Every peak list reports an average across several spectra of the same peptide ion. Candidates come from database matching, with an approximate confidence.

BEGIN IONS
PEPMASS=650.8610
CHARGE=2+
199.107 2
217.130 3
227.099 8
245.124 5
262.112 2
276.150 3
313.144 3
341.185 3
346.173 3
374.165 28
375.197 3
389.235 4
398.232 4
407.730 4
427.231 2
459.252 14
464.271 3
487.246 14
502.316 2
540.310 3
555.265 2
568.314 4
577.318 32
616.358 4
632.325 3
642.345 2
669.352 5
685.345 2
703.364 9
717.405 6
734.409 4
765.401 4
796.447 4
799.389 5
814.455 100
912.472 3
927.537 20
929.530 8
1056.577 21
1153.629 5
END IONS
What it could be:
1. FPEIPTNILEK | firm
Formula: C61H97N13O18
Monoisotopic mass: 1299.7075 Da
Bonds covered: 9 of 10
Peaks accounted for: 814.46 y7+, 577.32 y10++, 374.17 b3+, 1056.58 y9+, 927.54 y8+, 459.25 a4+, 487.25 b4+, 227.10 int PE, 717.41 y6+, 799.39 b7+, 245.12 b2+, 1153.63 y10+, 389.24 y3+, 568.31 y10-H2O++, 616.36 y5+, 407.73 y7++, 796.45 y7-H2O+, 912.47 b8+, 313.14 int PTN, 346.17 a3+, 464.27 y8++, 276.15 y2+, 217.13 a2+, 199.11 int PT, 685.35 b6+, 502.32 y4+, 642.35 precursor-NH3++

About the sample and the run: The analysed material came from Zea mays. Fragmented using CID.